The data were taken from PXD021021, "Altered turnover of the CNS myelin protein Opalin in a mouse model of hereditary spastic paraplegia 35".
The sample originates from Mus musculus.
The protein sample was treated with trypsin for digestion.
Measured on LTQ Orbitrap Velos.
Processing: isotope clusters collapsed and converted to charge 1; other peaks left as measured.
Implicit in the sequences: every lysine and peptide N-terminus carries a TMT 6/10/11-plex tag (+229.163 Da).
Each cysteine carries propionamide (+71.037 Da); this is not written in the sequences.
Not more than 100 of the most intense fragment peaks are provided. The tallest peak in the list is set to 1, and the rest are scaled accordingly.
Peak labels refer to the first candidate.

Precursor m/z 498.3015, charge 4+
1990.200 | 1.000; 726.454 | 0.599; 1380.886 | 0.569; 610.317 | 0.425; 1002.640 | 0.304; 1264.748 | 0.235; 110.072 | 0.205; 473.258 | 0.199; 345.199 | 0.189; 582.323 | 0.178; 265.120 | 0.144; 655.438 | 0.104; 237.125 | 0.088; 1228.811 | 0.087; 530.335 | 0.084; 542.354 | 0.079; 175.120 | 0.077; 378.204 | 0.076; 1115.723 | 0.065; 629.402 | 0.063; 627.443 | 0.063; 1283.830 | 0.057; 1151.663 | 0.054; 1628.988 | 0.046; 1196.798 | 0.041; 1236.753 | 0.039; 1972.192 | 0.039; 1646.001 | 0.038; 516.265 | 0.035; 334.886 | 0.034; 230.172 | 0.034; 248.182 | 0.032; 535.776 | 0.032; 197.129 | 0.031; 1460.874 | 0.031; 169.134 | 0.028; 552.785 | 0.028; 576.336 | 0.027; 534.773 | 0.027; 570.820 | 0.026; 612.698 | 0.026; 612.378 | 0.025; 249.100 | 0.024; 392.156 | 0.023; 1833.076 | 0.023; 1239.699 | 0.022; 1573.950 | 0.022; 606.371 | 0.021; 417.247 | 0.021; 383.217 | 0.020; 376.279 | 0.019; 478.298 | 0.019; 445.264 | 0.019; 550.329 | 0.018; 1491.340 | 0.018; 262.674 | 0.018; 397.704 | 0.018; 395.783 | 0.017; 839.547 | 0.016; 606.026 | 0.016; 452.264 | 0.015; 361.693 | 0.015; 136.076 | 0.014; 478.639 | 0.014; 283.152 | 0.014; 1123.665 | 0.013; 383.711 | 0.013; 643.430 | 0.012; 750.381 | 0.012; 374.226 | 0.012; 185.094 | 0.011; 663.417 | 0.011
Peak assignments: 175.120 y1, 417.247 y3, 530.335 y4, 629.402 y5, 726.454 y6, 839.547 y7, 1196.798 y8, 1283.830 y9, 1380.886 y10, 1646.001 y12, 345.199 b1, 473.258 b2, 610.317 b3, 397.704 b5²⁺, 1151.663 b6, 576.336 b6²⁺, 1264.748 b7, 1460.874 b9, 1573.950 b10, 612.378 y5-NH3, 1628.988 y12-NH3, 445.264 a2, 582.323 a3, 1123.665 a6, 1236.753 a7, 1990.200 parent, 169.134 int(PV-CO), 185.094 int(PS), 197.129 int(PV), 542.354 int(PSK), 655.438 int(PSKI), 110.072 H immonium, 230.172 whole tag
Proposed peptide: DQHPSKIPVIIER 0.99
Calculated mass: 1989.1777 Da; Error: -0.4 ppm; Intensity explained: 75%; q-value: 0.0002; Protein: Microtubule-associated protein 1 light chain 3 alpha (Map1lc3a, Q91VR7); Residues: 25-37; Order not fixed by the main ion series: I11-E12